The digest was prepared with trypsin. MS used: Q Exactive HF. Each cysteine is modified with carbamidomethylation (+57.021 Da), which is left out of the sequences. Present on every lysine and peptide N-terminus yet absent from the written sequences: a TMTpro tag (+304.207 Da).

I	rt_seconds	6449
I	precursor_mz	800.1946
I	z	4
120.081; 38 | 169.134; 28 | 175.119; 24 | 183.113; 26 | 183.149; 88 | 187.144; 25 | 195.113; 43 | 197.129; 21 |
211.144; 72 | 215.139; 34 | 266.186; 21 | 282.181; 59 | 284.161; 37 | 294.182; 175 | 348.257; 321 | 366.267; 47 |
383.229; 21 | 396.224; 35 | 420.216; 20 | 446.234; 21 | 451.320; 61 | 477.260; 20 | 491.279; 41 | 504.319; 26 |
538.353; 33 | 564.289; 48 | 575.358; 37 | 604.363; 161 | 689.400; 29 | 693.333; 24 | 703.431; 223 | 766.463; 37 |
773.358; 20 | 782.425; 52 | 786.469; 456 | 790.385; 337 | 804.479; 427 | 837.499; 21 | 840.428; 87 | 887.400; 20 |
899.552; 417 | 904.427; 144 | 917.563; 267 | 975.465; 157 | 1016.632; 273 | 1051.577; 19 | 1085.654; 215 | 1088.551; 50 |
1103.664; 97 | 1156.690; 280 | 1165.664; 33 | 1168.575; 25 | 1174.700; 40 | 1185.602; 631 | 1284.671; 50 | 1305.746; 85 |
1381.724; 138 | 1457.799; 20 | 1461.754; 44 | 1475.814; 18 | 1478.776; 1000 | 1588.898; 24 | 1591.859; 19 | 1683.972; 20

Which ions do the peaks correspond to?
y1 +R (175.119); y4 +NQF (564.289); y5 +E (693.333); y6 +P (790.385); y7 +N (904.427); y8 +A (975.465); y9 +L (1088.551); y10 +P (1185.602); y11 +V (1284.671); y12 +P (1381.724); y13 +P (1478.776); y14 +I (1591.859); b2 +DA (491.279); b3 +I (604.363); b4 +V (703.431); b5 +T (804.479); b6 +I (917.563); b7 +V (1016.632); b8 +S (1103.664); b9 +A (1174.700); b10 +M (1305.746); y6-NH3 (773.358); y7-NH3 (887.400); y10-NH3 (1168.575); y13-NH3 (1461.754); b5-H2O (786.469); b6-H2O (899.552); b8-H2O (1085.654); b9-H2O (1156.690); b12-H2O (1475.814); b13-H2O (1588.898); PV-CO internal (169.134); IP-CO internal (183.149); TI-CO internal (187.144); PP internal (195.113); PV internal (197.129); IP internal (211.144); TI internal (215.139); PLA internal (282.181); PPV internal (294.182); PLAN internal (396.224); PPVPL internal (504.319); PPVPLA internal (575.358); immonium F (120.081)

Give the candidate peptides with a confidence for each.
1. DAIVTIVSAMSTIIPPVPLANPENQFR | very high, 99%